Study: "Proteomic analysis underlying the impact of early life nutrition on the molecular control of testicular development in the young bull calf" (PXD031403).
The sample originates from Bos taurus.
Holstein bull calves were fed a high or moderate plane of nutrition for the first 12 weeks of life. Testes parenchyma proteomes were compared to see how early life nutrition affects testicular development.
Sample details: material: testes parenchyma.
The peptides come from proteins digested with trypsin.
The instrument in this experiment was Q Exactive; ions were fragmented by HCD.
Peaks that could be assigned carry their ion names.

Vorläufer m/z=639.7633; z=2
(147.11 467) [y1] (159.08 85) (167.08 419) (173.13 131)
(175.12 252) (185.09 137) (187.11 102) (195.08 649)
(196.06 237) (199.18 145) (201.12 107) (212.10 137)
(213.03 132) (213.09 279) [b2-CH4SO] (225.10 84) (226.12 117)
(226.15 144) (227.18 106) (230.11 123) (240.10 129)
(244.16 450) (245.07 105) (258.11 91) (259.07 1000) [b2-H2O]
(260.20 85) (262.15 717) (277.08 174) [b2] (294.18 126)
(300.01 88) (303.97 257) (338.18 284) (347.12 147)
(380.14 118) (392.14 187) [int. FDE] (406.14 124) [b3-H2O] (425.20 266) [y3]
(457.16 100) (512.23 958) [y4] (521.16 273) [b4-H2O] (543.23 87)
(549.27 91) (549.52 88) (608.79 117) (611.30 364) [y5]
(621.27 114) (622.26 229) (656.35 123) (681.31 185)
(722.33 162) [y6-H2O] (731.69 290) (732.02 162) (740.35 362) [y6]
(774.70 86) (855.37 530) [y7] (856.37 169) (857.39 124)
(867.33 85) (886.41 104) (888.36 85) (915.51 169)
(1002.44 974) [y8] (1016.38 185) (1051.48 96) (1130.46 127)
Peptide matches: {"EM(+15.99)FDEVSYDK": "99%"}
Elemental formula: C55H79N11O22S | Mass error: -0.1 ppm | Bond coverage: 7 of 9 | Protein: Aminopeptidase (ERAP1, A0AAA9S835) | Protein positions: 442-451 | Order taken from the database: E1-M2, Y8-D9